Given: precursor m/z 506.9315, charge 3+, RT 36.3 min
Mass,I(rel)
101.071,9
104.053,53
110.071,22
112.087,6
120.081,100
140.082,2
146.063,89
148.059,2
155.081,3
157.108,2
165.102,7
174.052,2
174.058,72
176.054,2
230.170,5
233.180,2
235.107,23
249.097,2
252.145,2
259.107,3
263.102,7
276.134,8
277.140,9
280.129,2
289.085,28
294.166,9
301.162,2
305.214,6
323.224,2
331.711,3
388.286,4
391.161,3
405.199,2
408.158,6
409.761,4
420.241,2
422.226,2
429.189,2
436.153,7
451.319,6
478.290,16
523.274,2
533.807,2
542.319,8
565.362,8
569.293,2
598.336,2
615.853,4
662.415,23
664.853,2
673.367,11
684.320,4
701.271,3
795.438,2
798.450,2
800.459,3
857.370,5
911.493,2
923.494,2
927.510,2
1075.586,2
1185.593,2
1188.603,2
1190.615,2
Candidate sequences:
#1 [Acetyl]-MDFQHRPGGK[TMTpro] (prob. 0.99)
Calculated monoisotopic mass: 1517.7734 Da
Precursor mass error: -0.5 ppm
Intensity explained: 88%
Bond coverage: 8 of 9
Species: Homo sapiens
Precursor neutral mass: 1517.773 Da
Peak annotations: 101.071 is imm Q, 104.053 is imm M, 110.071 is imm H, 112.087 is imm R-NH3, 120.081 is imm F, 146.063 is a1+, 155.081 is int PG, 174.058 is b1+, 235.107 is int DF-CO, 263.102 is int DF, 276.134 is int FQ, 289.085 is b2+, 294.166 is int HR, 305.214 is tag ion, 331.711 is y4++, 391.161 is int DFQ, 408.158 is a3+, 409.761 is y5++, 422.226 is int QHR, 429.189 is b6++, 436.153 is b3+, 451.319 is y1+, 478.290 is y6++, 533.807 is y7-NH3++, 542.319 is y7++, 565.362 is y3+, 569.293 is int FQHR, 615.853 is y8++, 662.415 is y4+, 664.853 is y9-NH3++, 673.367 is y9++, 701.271 is b5+, 857.370 is b6+

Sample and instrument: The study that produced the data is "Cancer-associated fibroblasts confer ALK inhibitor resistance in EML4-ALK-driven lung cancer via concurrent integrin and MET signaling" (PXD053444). The sample derives from Homo sapiens. Sample conditions: run type: fraction series; extract: whole proteome (no phospho-enrichment); tmt channels: vehicle (DMSO) or ALK inhibitor (AL1), monoculture or coculture with fibroblasts, 4 replicates each; fraction: 11. The sample was digested using trypsin. Tandem mass spectra were obtained on Q Exactive by means of HCD fragmentation.